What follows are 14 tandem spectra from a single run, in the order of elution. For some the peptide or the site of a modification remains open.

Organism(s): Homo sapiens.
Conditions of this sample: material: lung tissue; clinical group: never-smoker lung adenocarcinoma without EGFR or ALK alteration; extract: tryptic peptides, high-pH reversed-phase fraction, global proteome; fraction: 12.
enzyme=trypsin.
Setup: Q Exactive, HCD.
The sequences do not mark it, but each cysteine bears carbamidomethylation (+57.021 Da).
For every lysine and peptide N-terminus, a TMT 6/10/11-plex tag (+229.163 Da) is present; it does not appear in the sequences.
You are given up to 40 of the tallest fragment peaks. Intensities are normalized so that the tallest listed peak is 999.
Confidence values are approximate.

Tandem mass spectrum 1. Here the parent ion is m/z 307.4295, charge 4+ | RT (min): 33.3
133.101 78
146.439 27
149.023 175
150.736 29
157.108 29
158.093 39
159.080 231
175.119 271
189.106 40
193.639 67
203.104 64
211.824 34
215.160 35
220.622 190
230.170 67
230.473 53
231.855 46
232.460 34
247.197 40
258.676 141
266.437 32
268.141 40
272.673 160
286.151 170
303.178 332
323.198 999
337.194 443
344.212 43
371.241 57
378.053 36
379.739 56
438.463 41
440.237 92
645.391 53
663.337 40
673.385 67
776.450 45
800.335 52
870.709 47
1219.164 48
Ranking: {"RASELHQR as its M+1 isotope": 0.99}
Molecular formula: C48[13C]4H89N18[15N]O15
Protein match: Tubulin-specific chaperone C (TBCC, Q15814)
Interpreted peaks: 157.108: y1-H2O | 158.093: y1-NH3 | 175.119: y1 | 193.639: b1++ | 220.622: y3++ | 230.170: intact tag | 272.673: b3++ | 286.151: y2-NH3 | 303.178: y2 | 337.194: b4++ | 440.237: y3 | 645.391: a4 | 673.385: b4

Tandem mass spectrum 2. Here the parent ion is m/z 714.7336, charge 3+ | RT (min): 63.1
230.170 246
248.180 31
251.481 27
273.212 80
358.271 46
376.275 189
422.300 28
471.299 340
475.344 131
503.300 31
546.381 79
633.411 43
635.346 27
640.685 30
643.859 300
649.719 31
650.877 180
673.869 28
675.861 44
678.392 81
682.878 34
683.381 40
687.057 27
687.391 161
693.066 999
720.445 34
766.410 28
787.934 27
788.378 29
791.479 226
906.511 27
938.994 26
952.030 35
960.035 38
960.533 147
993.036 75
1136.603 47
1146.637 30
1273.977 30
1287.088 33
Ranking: {"RKM[Oxidation]DETDASSAVK as its M+1 isotope": 0.99}
Molecular formula: C81[13C]12H160N21[15N]3O30S
Protein match: TAR DNA-binding protein 43 (TARDBP, Q13148)
Interpreted peaks: 230.170: intact tag | 376.275: y1 | 475.344: y2 | 503.300: b4++ | 546.381: y3 | 633.411: y4 | 675.861: b7++ | 693.066: precursor-CH4SO+++ | 720.445: y5 | 791.479: y6 | 906.511: y7 | 1136.603: y9

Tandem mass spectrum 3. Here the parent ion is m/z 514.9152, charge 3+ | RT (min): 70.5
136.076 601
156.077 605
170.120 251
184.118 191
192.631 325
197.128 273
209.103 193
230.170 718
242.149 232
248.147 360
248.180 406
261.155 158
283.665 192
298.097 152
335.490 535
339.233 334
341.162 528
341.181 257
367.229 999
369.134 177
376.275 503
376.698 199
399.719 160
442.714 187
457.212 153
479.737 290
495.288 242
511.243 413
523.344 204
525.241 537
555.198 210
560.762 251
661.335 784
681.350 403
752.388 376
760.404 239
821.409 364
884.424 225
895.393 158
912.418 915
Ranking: {"HQADACHAYQI": 0.99}
Molecular formula: C63[13C]4H100N19[15N]O20S
Protein match: Legumain (LGMN, Q99538)
Interpreted peaks: 136.076: immonium Y | 184.118: b1++ | 209.103: int HA | 230.170: intact tag | 242.149: y2-H2O | 248.147: b2++ | 283.665: b3++ | 298.097: int CH | 339.233: a1 | 341.181: b4++ | 367.229: b1 | 369.134: int ACH | 376.698: b5++ | 495.288: b2 | 525.241: b7++ | 560.762: b8++ | 681.350: b4 | 752.388: b5 | 884.424: a6 | 895.393: b6-NH3 | 912.418: b6

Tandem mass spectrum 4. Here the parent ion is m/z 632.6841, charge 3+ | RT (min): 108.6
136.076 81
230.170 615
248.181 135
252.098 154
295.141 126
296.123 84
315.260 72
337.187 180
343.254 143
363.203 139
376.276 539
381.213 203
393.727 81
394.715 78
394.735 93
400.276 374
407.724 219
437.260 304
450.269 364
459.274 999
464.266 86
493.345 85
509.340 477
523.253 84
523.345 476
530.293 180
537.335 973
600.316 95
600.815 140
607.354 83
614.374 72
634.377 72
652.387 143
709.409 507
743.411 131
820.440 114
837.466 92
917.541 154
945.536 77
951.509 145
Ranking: {"LGHPD[Dehydrated]TLNQGEFK": 0.75, "LGHPDT[Dehydrated]LNQGEFK": 0.10, "something else": 0.15}
The fragments leave the site open.
Protein match: Protein S100-A9 (S100A9, P06702)
Interpreted peaks, taking the likeliest candidate: 230.170: intact tag | 296.123: int PD[Dehydrated]T | 315.260: a1 | 343.254: b1 | 376.276: y1 | 400.276: b2 | 407.724: b6-H2O++ | 464.266: b7-H2O++ | 509.340: a3 | 523.253: int PD[Dehydrated]TLN | 523.345: y2 | 530.293: b8++ | 537.335: b3 | 634.377: y3-H2O | 652.387: y3 | 709.409: y4 | 820.440: y5-NH3 | 837.466: y5 | 917.541: a7 | 945.536: b7 | 951.509: y6

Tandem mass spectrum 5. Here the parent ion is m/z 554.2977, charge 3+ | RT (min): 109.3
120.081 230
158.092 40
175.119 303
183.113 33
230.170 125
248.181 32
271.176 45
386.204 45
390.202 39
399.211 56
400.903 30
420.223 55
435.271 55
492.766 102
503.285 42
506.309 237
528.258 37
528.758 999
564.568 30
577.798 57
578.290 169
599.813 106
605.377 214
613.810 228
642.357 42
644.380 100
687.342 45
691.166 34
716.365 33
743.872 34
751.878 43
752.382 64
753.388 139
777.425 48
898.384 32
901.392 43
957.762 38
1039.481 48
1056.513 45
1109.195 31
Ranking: {"CLRD[Dehydrated]GAGDVAFIR": 0.85, "something else": 0.15}
Molecular formula: C69[13C]4H118N21[15N]O20S
Protein match: Lactotransferrin (LTF, P02788)
Interpreted peaks: 120.081: immonium F | 158.092: y1-NH3 | 175.119: y1 | 230.170: intact tag | 271.176: y2-NH3 | 390.202: b1 | 435.271: y3 | 503.285: b2 | 506.309: y4 | 528.758: b8++ | 578.290: b9++ | 605.377: y5 | 613.810: b10++ | 642.357: b3-NH3 | 687.342: b11++ | 777.425: y7 | 1039.481: b8-NH3 | 1056.513: b8

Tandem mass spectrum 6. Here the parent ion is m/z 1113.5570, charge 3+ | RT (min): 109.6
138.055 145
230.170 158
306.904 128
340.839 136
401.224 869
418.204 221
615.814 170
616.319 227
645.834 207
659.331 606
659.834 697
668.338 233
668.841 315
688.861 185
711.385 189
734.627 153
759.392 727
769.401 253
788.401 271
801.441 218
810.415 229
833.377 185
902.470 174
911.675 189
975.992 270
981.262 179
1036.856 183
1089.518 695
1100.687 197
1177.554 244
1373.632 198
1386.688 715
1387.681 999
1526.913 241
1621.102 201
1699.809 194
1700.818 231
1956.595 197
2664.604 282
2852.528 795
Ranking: {"RNSVDTATSSSLSTPSEPLSPTSSLGEERN as its M+3 isotope": 0.60, "something else": 0.40}
Interpreted peaks: 230.170: intact tag | 401.224: b5++ | 418.204: y3 | 615.814: b10-H2O++ | 616.319: b10-H2O++ isotope | 659.331: b11-H2O++ | 659.834: b11-H2O++ isotope | 668.338: b11++ | 668.841: b11++ isotope | 759.392: b13-H2O++ | 801.441: b5 | 1089.518: y10 | 1386.688: y13 | 1387.681: y13 isotope | 1699.809: y16 | 1700.818: y16 isotope

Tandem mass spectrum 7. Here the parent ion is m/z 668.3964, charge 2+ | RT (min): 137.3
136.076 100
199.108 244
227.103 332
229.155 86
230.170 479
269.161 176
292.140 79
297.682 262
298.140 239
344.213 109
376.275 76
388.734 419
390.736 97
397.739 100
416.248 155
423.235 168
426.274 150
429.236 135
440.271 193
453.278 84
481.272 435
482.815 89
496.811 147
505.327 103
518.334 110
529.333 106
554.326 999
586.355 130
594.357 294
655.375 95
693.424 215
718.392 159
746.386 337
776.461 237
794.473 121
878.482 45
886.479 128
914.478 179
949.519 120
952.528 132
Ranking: {"NHLVTLPEAI": 0.99}
Molecular formula: C58[13C]4H103N14[15N]O17
Protein match: Protein flightless-1 homolog (FLII, Q13045)
Interpreted peaks: 230.170: intact tag | 298.140: int PEA | 344.213: b1 | 388.734: b5-H2O++ | 397.739: b5++ | 429.236: y4 | 453.278: a2 | 481.272: b2 | 594.357: b3 | 693.424: b4 | 776.461: b5-H2O | 794.473: b5

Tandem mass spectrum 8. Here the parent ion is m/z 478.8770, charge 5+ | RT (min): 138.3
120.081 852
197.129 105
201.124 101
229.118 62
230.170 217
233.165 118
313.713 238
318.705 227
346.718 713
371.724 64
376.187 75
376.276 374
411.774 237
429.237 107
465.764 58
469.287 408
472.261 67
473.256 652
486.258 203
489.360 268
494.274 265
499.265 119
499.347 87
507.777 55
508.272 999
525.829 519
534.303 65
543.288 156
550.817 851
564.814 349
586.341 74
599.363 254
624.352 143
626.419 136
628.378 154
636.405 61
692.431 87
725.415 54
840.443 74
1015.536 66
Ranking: {"AGDLRDTGIFLDLM[Oxidation]HLK as its M+1 isotope": 0.90}
Molecular formula: C101[13C]8H179N25[15N]2O30S
Protein match: X-ray repair cross-complementing protein 6 (XRCC6, P12956)
Interpreted peaks: 120.081: immonium F | 201.124: int DL-CO | 229.118: int DL | 230.170: intact tag | 313.713: y3++ | 371.724: b5++ | 376.187: int FLD | 376.276: y1 | 429.237: b6++ | 473.256: b3 | 489.360: y2 | 499.265: b8-H2O++ | 508.272: b8++ | 564.814: b9++ | 586.341: b4 | 626.419: y3 | 725.415: b5-NH3 | 840.443: b6-NH3 | 1015.536: b8

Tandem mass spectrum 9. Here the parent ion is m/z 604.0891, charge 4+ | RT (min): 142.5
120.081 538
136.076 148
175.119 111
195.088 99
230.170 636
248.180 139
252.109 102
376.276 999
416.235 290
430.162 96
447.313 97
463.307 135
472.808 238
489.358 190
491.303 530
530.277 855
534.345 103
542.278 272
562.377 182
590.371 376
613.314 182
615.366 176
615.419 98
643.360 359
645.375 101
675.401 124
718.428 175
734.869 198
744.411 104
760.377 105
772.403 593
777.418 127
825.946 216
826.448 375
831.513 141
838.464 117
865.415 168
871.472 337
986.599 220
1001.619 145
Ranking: {"ADNIEVFAQGHGIIQVDK as its M+1 isotope": 0.99}
Molecular formula: C102[13C]8H176N26[15N]2O32
Protein match: Tripeptidyl-peptidase 2 (TPP2, P29144)
Interpreted peaks: 120.081: immonium F | 195.088: int GH | 230.170: intact tag | 252.109: int GHG | 376.276: y1 | 416.235: b2 | 491.303: y2 | 530.277: b3 | 590.371: y3 | 615.366: a4 | 643.360: b4 | 718.428: y4 | 734.869: b12++ | 744.411: a5 | 772.403: b5 | 831.513: y5 | 871.472: b6 | 1001.619: y7

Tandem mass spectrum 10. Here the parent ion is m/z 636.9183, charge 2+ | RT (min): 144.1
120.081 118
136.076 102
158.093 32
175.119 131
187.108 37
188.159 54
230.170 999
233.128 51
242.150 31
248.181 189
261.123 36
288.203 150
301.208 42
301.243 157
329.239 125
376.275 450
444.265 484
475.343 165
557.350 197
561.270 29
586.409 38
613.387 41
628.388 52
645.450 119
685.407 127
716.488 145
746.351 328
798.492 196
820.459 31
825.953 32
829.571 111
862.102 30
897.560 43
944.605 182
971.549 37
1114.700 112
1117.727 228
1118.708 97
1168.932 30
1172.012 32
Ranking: {"VDIAGLVK": 0.99}
Molecular formula: C53[13C]8H107N11[15N]2O15
Protein match: Obg-like ATPase 1 (OLA1, Q9NTK5)
Interpreted peaks: 230.170: intact tag | 242.150: int IAG | 301.243: a1 | 329.239: b1 | 376.275: y1 | 444.265: b2 | 475.343: y2 | 557.350: b3 | 628.388: b4 | 645.450: y4 | 685.407: b5 | 716.488: y5 | 798.492: b6 | 829.571: y6 | 897.560: b7 | 944.605: y7

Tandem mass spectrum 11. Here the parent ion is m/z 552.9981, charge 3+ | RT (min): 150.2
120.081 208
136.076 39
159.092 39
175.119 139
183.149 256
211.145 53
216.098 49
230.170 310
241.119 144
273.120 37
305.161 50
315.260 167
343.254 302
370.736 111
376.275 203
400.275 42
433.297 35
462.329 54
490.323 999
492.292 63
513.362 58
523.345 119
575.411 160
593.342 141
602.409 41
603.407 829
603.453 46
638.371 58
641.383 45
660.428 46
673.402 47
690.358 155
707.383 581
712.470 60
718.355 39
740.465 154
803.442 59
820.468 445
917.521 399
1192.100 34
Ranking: {"IFIHPLNTGLFR": 0.99}
Molecular formula: C77[13C]4H126N19[15N]O17
Protein match: Ral GTPase-activating protein subunit beta (RALGAPB, Q86X10)
Interpreted peaks: 120.081: immonium F | 175.119: y1 | 183.149: int PL-CO | 211.145: int PL | 216.098: int NT | 230.170: intact tag | 273.120: int NTG | 305.161: y2-NH3 | 315.260: a1 | 343.254: b1 | 370.736: b4++ | 462.329: a2 | 490.323: b2 | 492.292: y4 | 575.411: a3 | 593.342: y5 | 603.407: b3 | 690.358: y6-NH3 | 707.383: y6 | 712.470: a4 | 740.465: b4 | 803.442: y7-NH3 | 820.468: y7 | 917.521: y8

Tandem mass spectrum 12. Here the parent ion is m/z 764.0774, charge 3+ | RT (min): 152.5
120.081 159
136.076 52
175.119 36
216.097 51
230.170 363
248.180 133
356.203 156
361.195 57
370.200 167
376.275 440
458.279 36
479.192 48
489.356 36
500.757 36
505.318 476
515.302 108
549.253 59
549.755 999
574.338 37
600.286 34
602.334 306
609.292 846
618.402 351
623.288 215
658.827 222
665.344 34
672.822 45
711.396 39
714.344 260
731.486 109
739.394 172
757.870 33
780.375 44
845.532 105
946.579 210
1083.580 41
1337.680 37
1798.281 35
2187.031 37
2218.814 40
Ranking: {"EVGSHFD[Dehydrated]DFVTNLIEK": 0.45, "EVGSHFDD[Dehydrated]FVTNLIEK": 0.45}
The fragments leave the site open.
Protein match: Sterol O-acyltransferase 1 (SOAT1, P35610)
Interpreted peaks, taking the likeliest candidate: 120.081: immonium F | 216.097: int TN | 230.170: intact tag | 361.195: b5-H2O++ | 370.200: b5++ | 376.275: y1 | 458.279: b2 | 505.318: y2 | 515.302: b3 | 549.755: b8++ | 574.338: a4 | 602.334: b4 | 618.402: y3 | 623.288: b9++ | 672.822: b10++ | 711.396: a5 | 714.344: b11-H2O++ | 731.486: y4 | 739.394: b5 | 780.375: b12++ | 845.532: y5 | 946.579: y6

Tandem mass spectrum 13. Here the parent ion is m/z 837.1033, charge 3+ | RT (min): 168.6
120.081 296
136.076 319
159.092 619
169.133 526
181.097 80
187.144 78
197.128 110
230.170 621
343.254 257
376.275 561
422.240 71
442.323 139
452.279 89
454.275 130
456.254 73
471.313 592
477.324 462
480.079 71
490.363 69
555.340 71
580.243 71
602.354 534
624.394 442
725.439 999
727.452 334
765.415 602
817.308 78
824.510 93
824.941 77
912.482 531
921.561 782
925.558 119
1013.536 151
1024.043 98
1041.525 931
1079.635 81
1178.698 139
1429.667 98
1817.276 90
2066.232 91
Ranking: {"IQMYFEWSDGTPVTFTK as its M+1 isotope": 0.99}
Molecular formula: C112[13C]8H176N22[15N]2O32S
Protein match: Macrophage mannose receptor 1 (MRC1, P22897)
Interpreted peaks: 120.081: immonium F | 136.076: immonium Y | 159.092: immonium W | 169.133: int PV-CO | 197.128: int PV | 230.170: intact tag | 343.254: b1 | 376.275: y1 | 452.279: y6-H2O++ | 471.313: b2 | 477.324: y2 | 602.354: b3 | 624.394: y3 | 725.439: y4 | 765.415: b4 | 824.510: y5 | 912.482: b5 | 921.561: y6 | 1013.536: a6 | 1041.525: b6 | 1079.635: y8 | 1429.667: b9

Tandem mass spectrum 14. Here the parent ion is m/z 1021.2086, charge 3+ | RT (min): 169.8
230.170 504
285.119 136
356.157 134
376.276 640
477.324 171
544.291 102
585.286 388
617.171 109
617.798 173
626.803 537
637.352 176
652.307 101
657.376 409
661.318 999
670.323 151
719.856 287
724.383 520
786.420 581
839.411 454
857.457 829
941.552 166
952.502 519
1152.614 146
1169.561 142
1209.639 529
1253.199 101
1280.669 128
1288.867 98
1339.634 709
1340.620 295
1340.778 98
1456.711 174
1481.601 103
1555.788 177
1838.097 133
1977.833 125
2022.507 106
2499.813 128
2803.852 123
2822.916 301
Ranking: {"AQDIEAGD[Dehydrated]GTTSVVIIAGSLLDSCTK": 0.75, "AQDIEAGDGT[Dehydrated]TSVVIIAGSLLDSCTK": 0.10, "something else": 0.15}
The fragments leave the site open.
Protein match: T-complex protein 1 subunit delta (CCT4, P50991)
Interpreted peaks, taking the likeliest candidate: 230.170: intact tag | 376.276: y1 | 477.324: y2 | 544.291: b3 | 637.352: y3 | 657.376: b4 | 724.383: y4 | 786.420: b5 | 839.411: y5 | 857.457: b6 | 952.502: y6 | 1152.614: y8 | 1169.561: b10 | 1209.639: y9 | 1280.669: y10 | 1339.634: b12-H2O | 1340.620: b12-NH3 | 1456.711: b13 | 1555.788: b14